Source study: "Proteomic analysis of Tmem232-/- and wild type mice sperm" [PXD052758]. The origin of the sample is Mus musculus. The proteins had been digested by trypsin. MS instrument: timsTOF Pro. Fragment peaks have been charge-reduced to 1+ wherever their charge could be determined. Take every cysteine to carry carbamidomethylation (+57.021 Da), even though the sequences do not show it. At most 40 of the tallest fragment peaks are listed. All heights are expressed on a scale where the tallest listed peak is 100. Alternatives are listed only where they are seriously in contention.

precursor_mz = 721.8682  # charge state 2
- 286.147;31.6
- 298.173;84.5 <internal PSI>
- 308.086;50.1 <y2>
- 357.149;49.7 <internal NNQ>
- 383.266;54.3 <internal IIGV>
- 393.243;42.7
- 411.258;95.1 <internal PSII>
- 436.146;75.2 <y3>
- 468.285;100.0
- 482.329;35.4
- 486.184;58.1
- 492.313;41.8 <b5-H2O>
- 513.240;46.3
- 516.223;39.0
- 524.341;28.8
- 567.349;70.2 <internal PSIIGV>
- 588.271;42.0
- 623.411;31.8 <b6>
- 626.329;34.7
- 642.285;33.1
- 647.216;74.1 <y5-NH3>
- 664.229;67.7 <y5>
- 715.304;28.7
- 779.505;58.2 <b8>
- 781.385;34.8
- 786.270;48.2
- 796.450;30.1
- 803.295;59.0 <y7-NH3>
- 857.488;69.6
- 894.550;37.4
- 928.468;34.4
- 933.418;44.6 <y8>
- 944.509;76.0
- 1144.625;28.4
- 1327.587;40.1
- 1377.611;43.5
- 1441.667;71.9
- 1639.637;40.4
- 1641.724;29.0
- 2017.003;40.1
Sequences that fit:
1. IVPSIIGVNNQEC 0.90
Elemental formula: C61H103N17O21S; Calculated monoisotopic mass: 1441.7235 Da; Precursor error: -1.2 ppm; Cleavages seen: 5 of 12; Source protein: Carboxylesterase 5A (Ces5a, Q6AW46); Position in protein: 334-346; Organism: Mus musculus; Observed mass: 1441.722 Da; Residues the ladder does not order: I1-I5, G7-V8, E12-C13